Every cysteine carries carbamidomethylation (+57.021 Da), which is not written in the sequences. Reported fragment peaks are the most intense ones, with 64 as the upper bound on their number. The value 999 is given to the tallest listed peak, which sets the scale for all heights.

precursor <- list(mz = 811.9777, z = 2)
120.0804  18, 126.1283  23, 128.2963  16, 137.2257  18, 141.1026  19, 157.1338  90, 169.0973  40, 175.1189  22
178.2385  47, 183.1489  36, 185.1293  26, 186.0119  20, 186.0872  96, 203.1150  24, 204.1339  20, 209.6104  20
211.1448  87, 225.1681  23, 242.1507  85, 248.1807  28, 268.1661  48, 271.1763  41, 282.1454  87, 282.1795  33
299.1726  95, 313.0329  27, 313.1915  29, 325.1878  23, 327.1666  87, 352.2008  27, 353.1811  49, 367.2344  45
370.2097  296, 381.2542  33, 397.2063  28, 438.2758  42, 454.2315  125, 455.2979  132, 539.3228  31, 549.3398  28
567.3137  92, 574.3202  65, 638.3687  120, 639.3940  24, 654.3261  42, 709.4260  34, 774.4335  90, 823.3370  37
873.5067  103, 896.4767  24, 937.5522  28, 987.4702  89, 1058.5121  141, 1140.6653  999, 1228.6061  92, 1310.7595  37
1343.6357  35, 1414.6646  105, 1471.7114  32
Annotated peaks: 141.1026 [int(PA-28)], 157.1338 [a2], 169.0973 [int(PA)], 183.1489 [int(LP-28)], 185.1293 [b2], 186.0872 [int(QG)], 204.1339 [y2], 211.1448 [int(LP)], 242.1507 [int(LQ)], 268.1661 [int(GLP)], 282.1795 [int(LPA)], 299.1726 [int(LQG)], 313.1915 [b3], 352.2008 [b4-18], 353.1811 [b4-17], 367.2344 [int(PAVV)], 370.2097 [b4], 574.3202 [y6], 774.4335 [y8], 873.5067 [y9], 1140.6653 [y12], 1310.7595 [y14]
Shortlist:
* ALQGLPAVVSLAALDGK (0.99)
Mass error: +0.3 ppm
Matched intensity: 57%
Bond coverage: 8 of 16
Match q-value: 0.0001
Organism: Trichoplusia ni
Measured neutral mass: 1621.941 Da

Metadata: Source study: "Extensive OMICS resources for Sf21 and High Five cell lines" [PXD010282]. Species listed for the study: Spodoptera frugiperda and Trichoplusia ni. Protease: trypsin. Fragment peaks have been charge-reduced to 1+ wherever their charge could be determined.